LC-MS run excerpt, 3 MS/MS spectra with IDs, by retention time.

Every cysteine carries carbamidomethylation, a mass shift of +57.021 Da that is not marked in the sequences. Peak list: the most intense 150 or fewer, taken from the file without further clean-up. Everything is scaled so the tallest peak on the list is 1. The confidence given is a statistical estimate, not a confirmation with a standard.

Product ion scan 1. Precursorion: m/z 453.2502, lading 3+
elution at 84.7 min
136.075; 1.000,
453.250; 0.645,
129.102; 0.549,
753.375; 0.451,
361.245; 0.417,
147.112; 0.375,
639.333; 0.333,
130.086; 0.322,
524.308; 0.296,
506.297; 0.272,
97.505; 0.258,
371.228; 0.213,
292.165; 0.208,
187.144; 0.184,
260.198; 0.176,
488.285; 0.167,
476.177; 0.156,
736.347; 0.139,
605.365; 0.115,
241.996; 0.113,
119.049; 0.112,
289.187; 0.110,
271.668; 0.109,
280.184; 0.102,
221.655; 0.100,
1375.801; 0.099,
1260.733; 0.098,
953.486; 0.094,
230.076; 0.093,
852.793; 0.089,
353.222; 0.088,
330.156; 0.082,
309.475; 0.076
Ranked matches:
  YKITVNDYTIK	0.99
What each peak is: y1-H2O (129.102), y1-NH3 (130.086), immonium Y (136.075), y1 (147.112), ND internal (230.076), y2 (260.198), b2 (292.165), y3 (361.245), parent+++ (453.250), b4-H2O (488.285), b4 (506.297), y4 (524.308), b5 (605.365), y5 (639.333), y6-NH3 (736.347), y6 (753.375), y8 (953.486)

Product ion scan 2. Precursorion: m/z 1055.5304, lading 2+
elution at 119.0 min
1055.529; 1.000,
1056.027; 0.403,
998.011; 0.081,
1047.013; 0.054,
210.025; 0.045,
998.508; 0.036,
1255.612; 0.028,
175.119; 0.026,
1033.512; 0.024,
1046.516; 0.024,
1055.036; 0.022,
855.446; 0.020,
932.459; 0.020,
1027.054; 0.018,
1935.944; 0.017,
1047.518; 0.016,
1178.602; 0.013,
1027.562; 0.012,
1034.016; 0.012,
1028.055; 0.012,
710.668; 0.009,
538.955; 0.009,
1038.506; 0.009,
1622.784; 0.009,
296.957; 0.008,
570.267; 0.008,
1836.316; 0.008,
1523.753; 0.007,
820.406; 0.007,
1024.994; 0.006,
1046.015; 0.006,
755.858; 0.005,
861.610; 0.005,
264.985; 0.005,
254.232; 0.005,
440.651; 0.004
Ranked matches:
  DLKNPMRPPEFPTPWER	0.90
What each peak is: y1 (175.119), y4-NH3 (570.267), y13++ (820.406), b7 (855.446), y7 (932.459), y16++ (998.011), y16++ isotope (998.508), parent-H2O++ (1046.516), parent-NH3++ (1047.013), parent-NH3++ isotope (1047.518), parent++ (1055.529), parent++ isotope (1056.027), b10 (1178.602), y10 (1255.612), b13 (1523.753), y13-NH3 (1622.784), b16 (1935.944)

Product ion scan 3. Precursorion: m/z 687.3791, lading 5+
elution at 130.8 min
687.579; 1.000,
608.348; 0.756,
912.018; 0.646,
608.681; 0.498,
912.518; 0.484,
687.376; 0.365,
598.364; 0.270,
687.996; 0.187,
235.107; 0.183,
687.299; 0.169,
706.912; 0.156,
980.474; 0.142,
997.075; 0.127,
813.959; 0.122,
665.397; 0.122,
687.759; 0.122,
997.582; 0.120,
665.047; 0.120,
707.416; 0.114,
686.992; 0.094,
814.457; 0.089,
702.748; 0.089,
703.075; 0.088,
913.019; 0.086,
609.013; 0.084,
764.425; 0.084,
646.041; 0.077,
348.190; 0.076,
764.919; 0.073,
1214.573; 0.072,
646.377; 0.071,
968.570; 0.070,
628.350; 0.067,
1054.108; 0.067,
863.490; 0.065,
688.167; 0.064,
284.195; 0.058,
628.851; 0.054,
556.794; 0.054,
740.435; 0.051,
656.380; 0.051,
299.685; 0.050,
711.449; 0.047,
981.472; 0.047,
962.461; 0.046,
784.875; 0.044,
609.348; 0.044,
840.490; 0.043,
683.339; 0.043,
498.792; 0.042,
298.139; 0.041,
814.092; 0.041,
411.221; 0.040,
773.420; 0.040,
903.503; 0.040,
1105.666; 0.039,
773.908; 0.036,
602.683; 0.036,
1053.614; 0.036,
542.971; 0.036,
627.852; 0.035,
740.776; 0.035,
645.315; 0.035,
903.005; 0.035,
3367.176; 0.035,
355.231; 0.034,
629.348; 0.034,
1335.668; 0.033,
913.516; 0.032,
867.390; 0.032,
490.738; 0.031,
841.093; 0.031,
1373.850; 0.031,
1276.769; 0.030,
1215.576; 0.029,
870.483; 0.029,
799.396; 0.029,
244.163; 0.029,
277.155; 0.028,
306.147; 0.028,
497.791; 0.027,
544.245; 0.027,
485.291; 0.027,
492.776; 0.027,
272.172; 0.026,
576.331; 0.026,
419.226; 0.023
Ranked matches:
  YAIYATPEAYALLGLPVVDHGIHKEIPKTPR	0.99
What each peak is: b2 (235.107), y2 (272.172), IY internal (277.155), LLG internal (284.195), PEA internal (298.139), y5++ (299.685), AYA internal (306.147), b3 (348.190), ALLG internal (355.231), PVVD internal (411.221), AIYA internal (419.226), y14+++ (542.971), y5 (598.364), y16+++ (608.348), y16+++ isotope (608.681), y16+++ 2nd isotope (609.013), y16+++ 3rd isotope (609.348), y17+++ (646.041), y17+++ isotope (646.377), y18+++ (665.047), b6 (683.339), parent^5 (687.376), parent^5 isotope (687.579), y19+++ (702.748), y12++ (706.912), y12++ isotope (707.416), y6 (711.449), y20+++ (740.435), y20+++ isotope (740.776), y13++ (764.425), y14++ (813.959), y14++ isotope (814.457), y7 (840.490), y15++ (863.490), y16-H2O++ (903.005), y16-H2O++ isotope (903.503), y16++ (912.018), y16++ isotope (912.518), y16++ 2nd isotope (913.019), y16++ 3rd isotope (913.516), b9-H2O (962.461), y8 (968.570), b9 (980.474), b9 isotope (981.472), y18++ (997.075), y18++ isotope (997.582), y19++ (1053.614), y19++ isotope (1054.108), y9 (1105.666), b11 (1214.573), b11 isotope (1215.576)

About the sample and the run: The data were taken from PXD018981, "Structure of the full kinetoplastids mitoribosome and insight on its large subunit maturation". Species in the dataset: Leishmania tarentolae and Trypanosoma cruzi cruzi. Protein cleavage by trypsin. Instrument | Q Exactive.